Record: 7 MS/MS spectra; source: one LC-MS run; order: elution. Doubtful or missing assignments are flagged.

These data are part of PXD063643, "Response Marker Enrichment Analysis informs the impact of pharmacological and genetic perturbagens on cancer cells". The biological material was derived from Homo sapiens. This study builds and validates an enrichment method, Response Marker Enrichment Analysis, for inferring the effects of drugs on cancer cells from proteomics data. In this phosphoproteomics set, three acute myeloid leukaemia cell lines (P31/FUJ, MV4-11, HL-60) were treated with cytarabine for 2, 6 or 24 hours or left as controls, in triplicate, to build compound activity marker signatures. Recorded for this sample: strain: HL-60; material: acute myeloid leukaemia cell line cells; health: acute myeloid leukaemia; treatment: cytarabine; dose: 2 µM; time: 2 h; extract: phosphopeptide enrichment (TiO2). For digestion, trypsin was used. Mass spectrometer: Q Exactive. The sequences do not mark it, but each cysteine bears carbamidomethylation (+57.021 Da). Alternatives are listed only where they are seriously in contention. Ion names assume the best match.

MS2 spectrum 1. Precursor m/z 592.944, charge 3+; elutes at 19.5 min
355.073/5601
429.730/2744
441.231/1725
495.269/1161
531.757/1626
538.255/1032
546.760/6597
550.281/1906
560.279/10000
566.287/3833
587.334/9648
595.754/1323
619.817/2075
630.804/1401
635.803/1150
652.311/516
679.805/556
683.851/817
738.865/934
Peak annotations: 560.279 (p-H3PO4+++); 587.334 (y_5); 546.760 (b_10-H3PO4++); 429.730 (y_7++); 619.817 (y_11++); 441.231 (b_4-H3PO4); 630.804 (b_12-H3PO4++); 595.754 (b_10++); 683.851 (y_12++); 679.805 (b_12++); 652.311 (int(PPADRD))
Candidates:
1) RSS[Phospho]QPPADRDPAPFR (50%)
2) RS[Phospho]SQPPADRDPAPFR (35%)
Localization is not certain.
Observed mass: 1775.810 Da

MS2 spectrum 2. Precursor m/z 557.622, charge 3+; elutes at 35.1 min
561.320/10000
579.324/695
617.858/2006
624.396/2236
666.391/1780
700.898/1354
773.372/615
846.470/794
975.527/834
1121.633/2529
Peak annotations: 561.320 (y_10++); 1121.633 (y_10); 617.858 (y_11++); 666.391 (y_12++); 700.898 (y_13-H3PO4++); 579.324 (int(PLRPD))
Candidates:
1) TAS[Phospho]PLPLRPDAPVEK (90%)
Observed mass: 1669.844 Da

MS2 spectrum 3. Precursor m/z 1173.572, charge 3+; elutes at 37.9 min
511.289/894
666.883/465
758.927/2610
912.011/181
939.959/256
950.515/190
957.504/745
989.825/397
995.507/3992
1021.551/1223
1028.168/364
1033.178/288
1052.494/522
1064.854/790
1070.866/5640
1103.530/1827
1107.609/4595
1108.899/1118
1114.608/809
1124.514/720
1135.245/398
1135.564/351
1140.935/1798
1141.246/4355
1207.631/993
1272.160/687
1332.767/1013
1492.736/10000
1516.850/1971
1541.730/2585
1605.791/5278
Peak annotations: 1492.736 (y_29-H3PO4++); 1605.791 (y_31-H3PO4++); 1107.609 (y_11); 758.927 (y_15++); 1541.730 (y_29++); 1516.850 (y_15); 1103.530 (y_31+++); 1021.551 (y_20-H3PO4++); 1332.767 (y_13); 1207.631 (y_24-H3PO4++); 511.289 (y_5); 1114.608 (y_22-H3PO4++); 957.504 (y_19-H3PO4++); 1272.160 (y_25-H3PO4++); 666.883 (y_13++)
Candidates:
1) PLPEPSEQEGESVKAS[Phospho]QEPSPKPGTEVIPAAPR (85%)
2) another sequence or form (15%)
Observed mass: 3517.694 Da

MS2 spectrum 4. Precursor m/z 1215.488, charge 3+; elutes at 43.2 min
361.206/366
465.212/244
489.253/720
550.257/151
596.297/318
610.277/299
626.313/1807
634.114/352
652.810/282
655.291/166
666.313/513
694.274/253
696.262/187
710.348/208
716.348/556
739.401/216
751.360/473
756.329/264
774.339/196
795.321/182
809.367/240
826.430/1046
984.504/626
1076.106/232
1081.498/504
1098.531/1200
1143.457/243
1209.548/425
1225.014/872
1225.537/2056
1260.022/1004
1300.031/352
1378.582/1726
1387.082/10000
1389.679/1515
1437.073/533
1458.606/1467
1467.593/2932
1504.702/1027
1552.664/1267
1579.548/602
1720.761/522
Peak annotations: 1387.082 (y_24-H3PO4++); 626.313 (y_4); 1389.679 (y_11); 1098.531 (y_9); 826.430 (y_6); 1504.702 (y_12); 1225.014 (y_20++); 489.253 (y_3); 984.504 (y_8); 1720.761 (y_14); 1081.498 (y_9-NH3); 596.297 (b_7-H2O); 756.329 (b_8-H2O); 739.401 (y_5); 774.339 (b_8)
Candidates:
1) TGPTSGLCPSAS[Phospho]PEEDEESEDYQNSASIHQWR (70%)
2) TGPTSGLCPS[Phospho]ASPEEDEESEDYQNSASIHQWR (20%)
Localization is not certain.
Observed mass: 3643.442 Da

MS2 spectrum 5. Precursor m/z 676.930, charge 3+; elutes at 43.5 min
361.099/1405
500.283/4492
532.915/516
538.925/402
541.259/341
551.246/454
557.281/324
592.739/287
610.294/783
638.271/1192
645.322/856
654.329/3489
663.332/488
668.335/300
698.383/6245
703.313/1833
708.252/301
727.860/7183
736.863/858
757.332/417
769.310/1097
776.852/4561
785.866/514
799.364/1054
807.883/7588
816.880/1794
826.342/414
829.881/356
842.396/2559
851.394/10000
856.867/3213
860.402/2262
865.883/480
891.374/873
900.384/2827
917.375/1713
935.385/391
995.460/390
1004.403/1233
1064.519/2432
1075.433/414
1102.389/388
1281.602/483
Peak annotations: 698.383 (y_6); 776.852 (y_13-H3PO4++); 500.283 (y_4); 856.867 (y_14-H3PO4++); 900.384 (y_15-H3PO4++); 703.313 (y_12-H3PO4++); 361.099 (b_3-H2O); 769.310 (b_6); 935.385 (b_8-H3PO4)
Candidates:
1) MSCFSRPS[Phospho]MS[Phospho]PTPLDR (90%)
Observed mass: 2027.768 Da

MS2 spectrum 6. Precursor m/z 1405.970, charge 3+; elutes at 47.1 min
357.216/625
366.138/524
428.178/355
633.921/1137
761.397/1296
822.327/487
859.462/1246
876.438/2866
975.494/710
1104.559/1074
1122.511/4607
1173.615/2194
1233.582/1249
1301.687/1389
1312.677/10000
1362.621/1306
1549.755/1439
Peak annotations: 1122.511 (y_20-H2O++); 876.438 (y_8); 1173.615 (b_11); 1301.687 (b_12); 1362.621 (y_12); 761.397 (y_7); 1233.582 (y_11); 859.462 (b_8); 1104.559 (y_10); 975.494 (y_9); 357.216 (y_3-H2O)
Candidates:
1) FKVQGEAVSNIQENTQT[Phospho]PTVQEESEEEEVDETGVEVK (35%)
2) FKVQGEAVSNIQENTQTPT[Phospho]VQEESEEEEVDETGVEVK (25%)
3) FKVQGEAVSNIQENTQTPTVQEES[Phospho]EEEEVDETGVEVK (20%)
4) FKVQGEAVSNIQENT[Phospho]QTPTVQEESEEEEVDETGVEVK (5%)
Localization is not certain.
Observed mass: 4214.888 Da

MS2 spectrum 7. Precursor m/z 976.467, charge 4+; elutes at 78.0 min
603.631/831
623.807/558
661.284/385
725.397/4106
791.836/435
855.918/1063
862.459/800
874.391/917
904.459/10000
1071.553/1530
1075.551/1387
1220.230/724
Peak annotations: 904.459 (y_17++); 725.397 (y_7); 1075.551 (y_21-H3PO4++); 855.918 (y_16++); 862.459 (y_8)
Candidates:
1) LLPNGDYLNVSPSDAVTTGT[Phospho]PPDFFSAALHPGGEPLR (15%)
2) LLPNGDYLNVS[Phospho]PSDAVTTGTPPDFFSAALHPGGEPLR (15%)
3) LLPNGDYLNVSPSDAVTT[Phospho]GTPPDFFSAALHPGGEPLR (10%)
4) LLPNGDY[Phospho]LNVSPSDAVTTGTPPDFFSAALHPGGEPLR (5%)
5) another sequence or form (55%)
Localization is not certain.
Observed mass: 3901.839 Da